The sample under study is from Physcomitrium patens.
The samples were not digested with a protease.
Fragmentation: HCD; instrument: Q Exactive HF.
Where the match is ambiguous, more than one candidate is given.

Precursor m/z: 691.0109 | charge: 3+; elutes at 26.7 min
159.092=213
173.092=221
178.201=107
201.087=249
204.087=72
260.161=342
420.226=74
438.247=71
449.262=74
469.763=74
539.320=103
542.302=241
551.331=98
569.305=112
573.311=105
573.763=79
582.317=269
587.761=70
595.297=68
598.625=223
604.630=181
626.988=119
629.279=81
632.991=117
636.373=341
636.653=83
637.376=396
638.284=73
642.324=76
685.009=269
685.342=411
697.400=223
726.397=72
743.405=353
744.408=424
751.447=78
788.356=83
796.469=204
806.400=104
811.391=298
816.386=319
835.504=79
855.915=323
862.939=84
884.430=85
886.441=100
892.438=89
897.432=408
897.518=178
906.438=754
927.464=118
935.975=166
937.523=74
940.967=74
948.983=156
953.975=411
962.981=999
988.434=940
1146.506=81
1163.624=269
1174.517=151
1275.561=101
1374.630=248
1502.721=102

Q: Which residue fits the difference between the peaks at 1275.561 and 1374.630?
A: Gap: 99.069 | Match: valine (V) | Residue mass: 99.068

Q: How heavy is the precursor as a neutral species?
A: Evaluating 3 × (m/z − 1.00728) gives 2070.011 Da.

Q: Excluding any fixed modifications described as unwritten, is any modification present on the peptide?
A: No modifications to list.

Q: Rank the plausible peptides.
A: AEVSRTGDGDWTVKHATIQ - 99%

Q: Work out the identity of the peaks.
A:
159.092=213 imm. W
173.092=221 a2
178.201=107 none
201.087=249 b2
204.087=72 none
260.161=342 y2
420.226=74 none
438.247=71 internal KHAT
449.262=74 y8++
469.763=74 none
539.320=103 none
542.302=241 y9++
551.331=98 none
569.305=112 y5
573.311=105 none
573.763=79 none
582.317=269 none
587.761=70 b11++
595.297=68 none
598.625=223 none
604.630=181 none
626.988=119 none
629.279=81 b12-H2O++
632.991=117 none
636.373=341 none
636.653=83 none
637.376=396 none
638.284=73 b12++
642.324=76 none
685.009=269 precursor-H2O+++
685.342=411 precursor-NH3+++
697.400=223 y6
726.397=72 none
743.405=353 none
744.408=424 none
751.447=78 none
788.356=83 none
796.469=204 y7
806.400=104 none
811.391=298 b15-H2O++
816.386=319 b8
835.504=79 none
855.915=323 b16++
862.939=84 none
884.430=85 none
886.441=100 y16++
892.438=89 none
897.432=408 b17-H2O++
897.518=178 y8
906.438=754 b17++
927.464=118 y17-NH3++
935.975=166 y17++
937.523=74 none
940.967=74 none
948.983=156 none
953.975=411 b18-H2O++
962.981=999 b18++
988.434=940 b10
1146.506=81 none
1163.624=269 none
1174.517=151 b11
1275.561=101 b12
1374.630=248 b13
1502.721=102 b14

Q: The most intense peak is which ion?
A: m/z: 962.981 | Ion: b18++ | Description: the first 18 residues (AEVSRTGDGDWTVKHATI), charge 2+

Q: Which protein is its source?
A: Cysteine proteinase inhibitor (LOC112292851, A0A2K1JEF1), residues 191 to 209.

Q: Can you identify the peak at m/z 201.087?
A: m/z 201.087 is labelled b2, which refers to the first 2 residues (AE), charge 1+.